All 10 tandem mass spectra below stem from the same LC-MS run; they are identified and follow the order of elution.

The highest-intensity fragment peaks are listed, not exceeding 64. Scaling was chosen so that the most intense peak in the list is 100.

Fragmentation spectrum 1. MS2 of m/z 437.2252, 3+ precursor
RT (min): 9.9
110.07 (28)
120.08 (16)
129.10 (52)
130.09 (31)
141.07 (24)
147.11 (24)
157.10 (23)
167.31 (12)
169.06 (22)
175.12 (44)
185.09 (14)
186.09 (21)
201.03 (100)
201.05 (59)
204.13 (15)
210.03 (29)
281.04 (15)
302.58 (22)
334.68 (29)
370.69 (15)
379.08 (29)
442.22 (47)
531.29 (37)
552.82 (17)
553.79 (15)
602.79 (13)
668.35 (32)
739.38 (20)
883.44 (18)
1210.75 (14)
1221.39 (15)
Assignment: ANQLGSAHEVQR
Match confidence: high
Molecular formula: C53H88N20O19
Share of listed intensity explained: 37%
Bond coverage: 6 of 11
From protein: Spectrin alpha chain (GEV33_009626, A0A8J6HEM6)
Taxon: Tenebrio molitor
Ion assignments:
- 175.12: y1
- 531.29: y4
- 668.35: y5
- 334.68: y5++
- 739.38: y6
- 883.44: y8
- 442.22: y8++
- 186.09: b2
- 553.79: y10-H2O++
- 169.06: b2-NH3
- 110.07: H immonium

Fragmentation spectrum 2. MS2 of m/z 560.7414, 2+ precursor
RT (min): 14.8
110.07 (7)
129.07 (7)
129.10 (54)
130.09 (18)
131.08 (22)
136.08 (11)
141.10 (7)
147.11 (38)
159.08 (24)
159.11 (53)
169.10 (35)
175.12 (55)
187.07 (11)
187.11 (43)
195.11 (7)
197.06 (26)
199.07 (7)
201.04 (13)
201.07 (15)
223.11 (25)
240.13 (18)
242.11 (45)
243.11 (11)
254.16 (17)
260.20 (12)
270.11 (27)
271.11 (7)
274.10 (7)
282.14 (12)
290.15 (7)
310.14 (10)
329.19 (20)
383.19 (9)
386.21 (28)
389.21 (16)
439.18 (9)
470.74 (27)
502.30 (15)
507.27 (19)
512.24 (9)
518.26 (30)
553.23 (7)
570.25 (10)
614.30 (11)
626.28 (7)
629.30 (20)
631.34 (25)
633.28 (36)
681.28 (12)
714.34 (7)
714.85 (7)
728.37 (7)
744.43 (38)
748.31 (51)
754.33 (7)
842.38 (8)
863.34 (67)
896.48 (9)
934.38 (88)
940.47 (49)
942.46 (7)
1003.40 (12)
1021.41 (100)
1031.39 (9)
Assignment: VSADDDEVDR
Match confidence: high
Molecular formula: C43H69N13O22
Share of listed intensity explained: 47%
Bond coverage: 9 of 9
Ion assignments:
- 175.12: y1
- 290.15: y2
- 389.21: y3
- 518.26: y4
- 633.28: y5
- 748.31: y6
- 863.34: y7
- 934.38: y8
- 1021.41: y9
- 187.11: b2
- 1003.40: y9-H2O
- 169.10: b2-H2O
- 240.13: b3-H2O
- 159.11: a2
- 131.08: int SA-CO
- 159.08: int SA
- 187.07: int AD
- 274.10: int SAD

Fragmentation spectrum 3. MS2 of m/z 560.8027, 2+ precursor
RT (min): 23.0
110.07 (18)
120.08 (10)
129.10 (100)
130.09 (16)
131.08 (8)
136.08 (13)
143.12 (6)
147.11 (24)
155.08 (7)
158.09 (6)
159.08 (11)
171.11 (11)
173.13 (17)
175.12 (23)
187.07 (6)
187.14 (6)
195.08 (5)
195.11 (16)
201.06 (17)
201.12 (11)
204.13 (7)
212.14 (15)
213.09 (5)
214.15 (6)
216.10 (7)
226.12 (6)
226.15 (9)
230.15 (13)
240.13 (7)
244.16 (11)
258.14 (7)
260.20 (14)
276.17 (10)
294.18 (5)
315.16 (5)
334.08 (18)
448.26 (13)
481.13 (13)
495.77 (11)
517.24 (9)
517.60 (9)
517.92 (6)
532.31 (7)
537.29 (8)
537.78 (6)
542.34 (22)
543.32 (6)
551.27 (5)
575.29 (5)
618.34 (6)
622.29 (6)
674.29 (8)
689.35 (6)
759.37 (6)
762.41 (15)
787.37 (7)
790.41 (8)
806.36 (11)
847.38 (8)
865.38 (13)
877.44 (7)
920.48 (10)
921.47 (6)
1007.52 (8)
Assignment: LSGTGSTGATIR
Match confidence: fairly high
Molecular formula: C45H81N15O18
Share of listed intensity explained: 16%
Bond coverage: 5 of 11
From protein: phosphoglucomutase (alpha-D-glucose-1,6-bisphosphate-dependent) (GEV33_009572, A0A8J6LBG5)
Taxon: Tenebrio molitor
Ion assignments:
- 175.12: y1
- 762.41: y8
- 920.48: y10
- 1007.52: y11
- 201.12: b2
- 258.14: b3
- 158.09: y1-NH3
- 240.13: b3-H2O
- 173.13: a2
- 230.15: a3

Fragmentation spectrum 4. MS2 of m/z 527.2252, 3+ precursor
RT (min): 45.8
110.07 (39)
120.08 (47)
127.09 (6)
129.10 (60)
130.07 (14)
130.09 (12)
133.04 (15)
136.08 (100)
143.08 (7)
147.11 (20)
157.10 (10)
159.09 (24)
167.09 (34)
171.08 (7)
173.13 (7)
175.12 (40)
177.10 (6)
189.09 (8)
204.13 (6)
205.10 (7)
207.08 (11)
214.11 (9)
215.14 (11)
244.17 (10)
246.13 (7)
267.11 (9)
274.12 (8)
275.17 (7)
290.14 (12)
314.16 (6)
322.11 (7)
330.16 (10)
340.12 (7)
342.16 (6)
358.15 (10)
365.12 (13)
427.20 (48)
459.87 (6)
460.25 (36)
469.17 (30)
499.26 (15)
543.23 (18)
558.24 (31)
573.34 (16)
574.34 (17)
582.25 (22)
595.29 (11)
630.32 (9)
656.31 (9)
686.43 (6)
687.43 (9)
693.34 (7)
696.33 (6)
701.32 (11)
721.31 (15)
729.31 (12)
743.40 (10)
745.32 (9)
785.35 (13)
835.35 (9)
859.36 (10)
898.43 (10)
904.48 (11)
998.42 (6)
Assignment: DSHEIYNYMHDR
Match confidence: high
Molecular formula: C67H94N20O23S
Share of listed intensity explained: 39%
Bond coverage: 10 of 11
Ion assignments:
- 175.12: y1
- 290.14: y2
- 427.20: y3
- 214.11: y3++
- 558.24: y4
- 721.31: y5
- 835.35: y6
- 998.42: y7
- 459.87: y10+++
- 340.12: b3
- 469.17: b4
- 582.25: b5
- 745.32: b6
- 859.36: b7
- 322.11: b3-H2O
- 110.07: H immonium
- 136.08: Y immonium

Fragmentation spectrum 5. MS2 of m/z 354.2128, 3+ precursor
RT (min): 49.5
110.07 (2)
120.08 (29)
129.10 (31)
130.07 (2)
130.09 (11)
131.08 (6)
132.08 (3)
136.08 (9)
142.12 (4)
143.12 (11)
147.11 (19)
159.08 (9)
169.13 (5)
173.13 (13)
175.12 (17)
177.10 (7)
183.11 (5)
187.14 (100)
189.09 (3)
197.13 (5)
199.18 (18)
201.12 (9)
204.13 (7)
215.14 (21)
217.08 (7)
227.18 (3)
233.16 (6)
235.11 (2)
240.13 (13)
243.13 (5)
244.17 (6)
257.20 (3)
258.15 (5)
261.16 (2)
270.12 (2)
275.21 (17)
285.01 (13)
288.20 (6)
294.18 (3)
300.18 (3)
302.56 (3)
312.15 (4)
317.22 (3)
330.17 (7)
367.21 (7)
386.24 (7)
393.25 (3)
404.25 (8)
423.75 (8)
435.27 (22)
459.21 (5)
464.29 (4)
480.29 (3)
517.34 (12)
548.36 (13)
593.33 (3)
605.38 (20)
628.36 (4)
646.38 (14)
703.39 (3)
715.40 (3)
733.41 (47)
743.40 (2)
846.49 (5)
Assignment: TLLSEIEKK
Match confidence: high
Molecular formula: C47H85N11O16
Share of listed intensity explained: 65%
Bond coverage: 8 of 8
From protein: Mothers against decapentaplegic homolog (GEV33_003281, A0A8J6HRH8)
Taxon: Tenebrio molitor
Ion assignments:
- 147.11: y1
- 275.21: y2
- 404.25: y3
- 517.34: y4
- 646.38: y5
- 733.41: y6
- 367.21: y6++
- 846.49: y7
- 423.75: y7++
- 480.29: y8++
- 215.14: b2
- 129.10: y1-H2O
- 130.09: y1-NH3
- 257.20: y2-H2O
- 386.24: y3-H2O
- 628.36: y5-H2O
- 715.40: y6-H2O
- 197.13: b2-H2O
- 187.14: a2
- 173.13: int LS-CO
- 183.11: int LS-H2O
- 189.09: int SE-CO
- 199.18: int LL-CO
- 201.12: int LS
- 217.08: int SE
- 227.18: int LL
- 240.13: int EK-H2O
- 243.13: int EI
- 258.15: int EK
- 312.15: int LSE-H2O
- 330.17: int LSE
- 459.21: int SEIE

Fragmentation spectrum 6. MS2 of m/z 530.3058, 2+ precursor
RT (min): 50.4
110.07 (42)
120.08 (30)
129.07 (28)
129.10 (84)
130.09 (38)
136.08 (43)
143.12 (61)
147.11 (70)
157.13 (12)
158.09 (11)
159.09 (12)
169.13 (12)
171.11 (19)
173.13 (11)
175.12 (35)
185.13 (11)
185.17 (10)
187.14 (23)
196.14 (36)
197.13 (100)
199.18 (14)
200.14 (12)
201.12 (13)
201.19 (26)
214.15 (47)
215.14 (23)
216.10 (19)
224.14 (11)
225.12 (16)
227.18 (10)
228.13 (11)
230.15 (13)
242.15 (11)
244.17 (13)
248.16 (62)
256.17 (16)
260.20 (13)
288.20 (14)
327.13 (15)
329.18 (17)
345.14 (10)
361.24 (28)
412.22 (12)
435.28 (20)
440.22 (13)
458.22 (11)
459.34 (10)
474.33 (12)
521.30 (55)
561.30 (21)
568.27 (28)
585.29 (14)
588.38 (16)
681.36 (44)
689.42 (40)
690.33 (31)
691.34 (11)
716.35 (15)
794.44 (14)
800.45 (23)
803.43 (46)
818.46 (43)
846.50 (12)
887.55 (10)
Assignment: QIETNLLTK
Match confidence: high
Molecular formula: C46H82N12O16
Share of listed intensity explained: 44%
Bond coverage: 7 of 8
Ion assignments:
- 147.11: y1
- 248.16: y2
- 361.24: y3
- 474.33: y4
- 588.38: y5
- 689.42: y6
- 818.46: y7
- 242.15: b2
- 129.10: y1-H2O
- 130.09: y1-NH3
- 230.15: y2-H2O
- 800.45: y7-H2O
- 224.14: b2-H2O
- 225.12: b2-NH3
- 568.27: b5-H2O
- 681.36: b6-H2O
- 794.44: b7-H2O
- 214.15: a2
- 521.30: parent-H2O++
- 327.13: int ETN-H2O
- 329.18: int TNL
- 345.14: int ETN
- 458.22: int IETN

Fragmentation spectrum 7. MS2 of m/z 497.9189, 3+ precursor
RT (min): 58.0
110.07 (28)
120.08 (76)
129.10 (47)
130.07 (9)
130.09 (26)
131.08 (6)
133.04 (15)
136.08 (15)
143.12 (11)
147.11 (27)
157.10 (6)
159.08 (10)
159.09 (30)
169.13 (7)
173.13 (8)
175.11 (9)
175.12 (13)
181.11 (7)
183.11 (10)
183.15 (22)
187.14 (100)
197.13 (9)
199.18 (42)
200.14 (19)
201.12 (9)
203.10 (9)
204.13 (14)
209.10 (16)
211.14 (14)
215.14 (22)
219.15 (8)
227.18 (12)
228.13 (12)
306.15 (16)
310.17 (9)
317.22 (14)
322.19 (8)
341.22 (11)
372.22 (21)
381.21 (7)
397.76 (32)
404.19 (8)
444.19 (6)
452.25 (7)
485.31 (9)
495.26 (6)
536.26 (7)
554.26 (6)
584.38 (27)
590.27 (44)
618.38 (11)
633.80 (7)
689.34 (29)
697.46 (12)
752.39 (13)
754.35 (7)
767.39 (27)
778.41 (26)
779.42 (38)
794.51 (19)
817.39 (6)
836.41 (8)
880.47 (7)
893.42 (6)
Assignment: HALMTWGDKFSAK
Match confidence: high
Molecular formula: C68H102N18O18S
Share of listed intensity explained: 30%
Bond coverage: 5 of 12
From protein: EF-hand domain-containing protein (GEV33_003189, A0A8J6HQ82)
Taxon: Tenebrio molitor
Ion assignments:
- 147.11: y1
- 452.25: y4
- 752.39: y7
- 209.10: b2
- 322.19: b3
- 129.10: y1-H2O
- 130.09: y1-NH3
- 200.14: y2-H2O
- 201.12: y2-NH3
- 536.26: b5-H2O
- 181.11: a2
- 306.15: int FSA
- 110.07: H immonium
- 120.08: F immonium
- 159.09: W immonium
Probable co-eluting peptide: TTPLVLPGAK, 2+, precursor 498.81. Ions: b2 203.10, y4 372.22, y5 485.31, y6 584.38, y7 697.46, y8 794.51

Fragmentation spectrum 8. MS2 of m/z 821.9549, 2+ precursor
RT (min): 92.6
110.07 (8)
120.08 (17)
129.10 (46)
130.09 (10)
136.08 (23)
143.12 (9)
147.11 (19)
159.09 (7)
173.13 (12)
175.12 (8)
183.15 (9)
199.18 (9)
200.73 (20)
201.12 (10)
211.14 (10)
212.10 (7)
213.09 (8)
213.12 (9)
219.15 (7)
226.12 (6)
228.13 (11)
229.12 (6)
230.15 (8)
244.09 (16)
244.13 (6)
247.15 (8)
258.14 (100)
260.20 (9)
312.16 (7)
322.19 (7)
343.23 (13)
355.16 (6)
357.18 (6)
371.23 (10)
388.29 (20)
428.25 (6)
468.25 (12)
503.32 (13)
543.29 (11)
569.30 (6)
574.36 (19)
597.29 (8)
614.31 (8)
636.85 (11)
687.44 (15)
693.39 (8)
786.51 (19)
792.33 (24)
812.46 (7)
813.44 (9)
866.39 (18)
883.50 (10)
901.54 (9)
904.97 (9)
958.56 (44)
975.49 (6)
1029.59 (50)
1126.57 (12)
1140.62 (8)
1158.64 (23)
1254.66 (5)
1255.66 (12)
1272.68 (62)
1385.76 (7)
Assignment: SGLINEAGDVLADKIK
Match confidence: high
Molecular formula: C71H123N19O25
Share of listed intensity explained: 66%
Bond coverage: 13 of 15
From protein: 13 kDa hemolymph protein c (Q7YWD0)
Taxon: Tenebrio molitor
Ion assignments:
- 147.11: y1
- 260.20: y2
- 388.29: y3
- 503.32: y4
- 574.36: y5
- 687.44: y6
- 786.51: y7
- 901.54: y8
- 958.56: y9
- 1029.59: y10
- 1158.64: y11
- 1272.68: y12
- 636.85: y12++
- 1385.76: y13
- 693.39: y13++
- 258.14: b3
- 371.23: b4
- 614.31: b6
- 129.10: y1-H2O
- 130.09: y1-NH3
- 1140.62: y11-H2O
- 1254.66: y12-H2O
- 1255.66: y12-NH3
- 468.25: b5-NH3
- 597.29: b6-NH3
- 230.15: a3
- 343.23: a4
- 813.44: parent-NH3++
- 228.13: int IN
- 244.09: int NE
- 244.13: int DK
- 357.18: int INE
- 428.25: int LADK

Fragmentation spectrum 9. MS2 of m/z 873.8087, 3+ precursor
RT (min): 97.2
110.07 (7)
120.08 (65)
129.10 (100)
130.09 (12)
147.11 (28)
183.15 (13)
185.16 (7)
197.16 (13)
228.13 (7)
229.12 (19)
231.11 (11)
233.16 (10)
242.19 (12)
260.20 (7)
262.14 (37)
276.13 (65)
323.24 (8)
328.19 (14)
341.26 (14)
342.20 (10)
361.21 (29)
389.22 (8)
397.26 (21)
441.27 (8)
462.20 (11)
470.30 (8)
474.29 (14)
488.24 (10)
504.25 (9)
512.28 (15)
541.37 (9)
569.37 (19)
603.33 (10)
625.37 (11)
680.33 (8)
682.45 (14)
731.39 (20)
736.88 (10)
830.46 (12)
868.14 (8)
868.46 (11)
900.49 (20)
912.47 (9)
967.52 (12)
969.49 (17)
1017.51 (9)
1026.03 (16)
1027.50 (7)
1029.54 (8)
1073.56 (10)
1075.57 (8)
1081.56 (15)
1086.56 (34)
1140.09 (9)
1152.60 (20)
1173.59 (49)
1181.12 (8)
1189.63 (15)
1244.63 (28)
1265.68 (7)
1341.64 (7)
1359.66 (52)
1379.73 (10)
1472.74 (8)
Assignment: KIVEVLNTNTQNLANHVQEIVDK
Match confidence: high
Molecular formula: C113H191N33O38
Share of listed intensity explained: 50%
Bond coverage: 18 of 22
Ion assignments:
- 147.11: y1
- 262.14: y2
- 361.21: y3
- 474.29: y4
- 603.33: y5
- 731.39: y6
- 830.46: y7
- 967.52: y8
- 1081.56: y9
- 1152.60: y10
- 1265.68: y11
- 1379.73: y12
- 912.47: y16++
- 969.49: y17++
- 1026.03: y18++
- 1075.57: y19++
- 1140.09: y20++
- 1189.63: y21++
- 242.19: b2
- 341.26: b3
- 470.30: b4
- 569.37: b5
- 682.45: b6
- 1073.56: b19++
- 129.10: y1-H2O
- 130.09: y1-NH3
- 1017.51: y18-NH3++
- 1181.12: y21-NH3++
- 323.24: b3-H2O
- 541.37: a5
- 868.14: parent-NH3+++
- 328.19: int VEV
- 342.20: int IVE
- 441.27: int IVEV
- 110.07: H immonium
Probable co-eluting peptide: AGFIDASGEFQLDHIK, 2+, precursor 874.44. Ions: y2 260.20, b3 276.13, b4 389.22, y3 397.26, b5 504.25, y4 512.28, y5 625.37, y7 900.49, y8 1029.54, y9 1086.56, y10 1173.59, y11 1244.63, y12 1359.66, y13 1472.74

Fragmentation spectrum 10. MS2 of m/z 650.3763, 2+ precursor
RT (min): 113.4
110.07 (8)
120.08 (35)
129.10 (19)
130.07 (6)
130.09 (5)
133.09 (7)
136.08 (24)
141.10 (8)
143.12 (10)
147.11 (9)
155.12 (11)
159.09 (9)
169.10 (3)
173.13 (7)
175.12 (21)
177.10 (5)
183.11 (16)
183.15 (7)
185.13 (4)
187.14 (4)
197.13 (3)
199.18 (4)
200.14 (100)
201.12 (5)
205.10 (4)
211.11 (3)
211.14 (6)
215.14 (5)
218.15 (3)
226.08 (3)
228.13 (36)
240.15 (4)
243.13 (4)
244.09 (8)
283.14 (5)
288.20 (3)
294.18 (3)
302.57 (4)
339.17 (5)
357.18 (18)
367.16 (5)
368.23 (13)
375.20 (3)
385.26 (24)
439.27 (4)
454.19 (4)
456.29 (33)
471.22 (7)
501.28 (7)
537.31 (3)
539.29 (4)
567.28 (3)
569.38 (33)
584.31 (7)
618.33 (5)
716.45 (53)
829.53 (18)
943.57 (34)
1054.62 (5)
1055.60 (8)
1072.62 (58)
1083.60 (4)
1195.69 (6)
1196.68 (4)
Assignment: NIENLFLAPLR
Match confidence: high
Molecular formula: C60H98N16O16
Share of listed intensity explained: 72%
Bond coverage: 9 of 10
From protein: Apolipophorin (GEV33_014302, A0A8J6LD42)
Taxon: Tenebrio molitor
Ion assignments:
- 175.12: y1
- 288.20: y2
- 385.26: y3
- 456.29: y4
- 569.38: y5
- 716.45: y6
- 829.53: y7
- 943.57: y8
- 1072.62: y9
- 228.13: b2
- 357.18: b3
- 471.22: b4
- 584.31: b5
- 368.23: y3-NH3
- 439.27: y4-NH3
- 1055.60: y9-NH3
- 211.11: b2-NH3
- 339.17: b3-H2O
- 454.19: b4-NH3
- 567.28: b5-NH3
- 200.14: a2
- 141.10: int AP-CO
- 169.10: int AP
- 183.15: int PL-CO
- 185.13: int LA
- 211.14: int PL
- 215.14: int IE-CO
- 226.08: int EN-H2O
- 243.13: int IE
- 244.09: int EN
- 375.20: int NLF
- 120.08: F immonium

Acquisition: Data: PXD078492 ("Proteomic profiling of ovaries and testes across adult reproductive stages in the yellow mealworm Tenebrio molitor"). Species sampled: Tenebrio molitor. The study profiles the proteomes of adult yellow mealworm gonads to follow reproductive ageing. Ovaries and testes were taken from one eclosion cohort at 1, 20 and 50 days after eclosion: newly emerged adults, peak oviposition and post-peak. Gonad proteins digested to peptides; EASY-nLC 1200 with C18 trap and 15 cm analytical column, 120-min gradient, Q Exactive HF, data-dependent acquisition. Experimental condition: material: ovary; time: 1 days post-eclosion. Cleavage enzyme: trypsin. How were the spectra acquired? On Q Exactive HF, using HCD.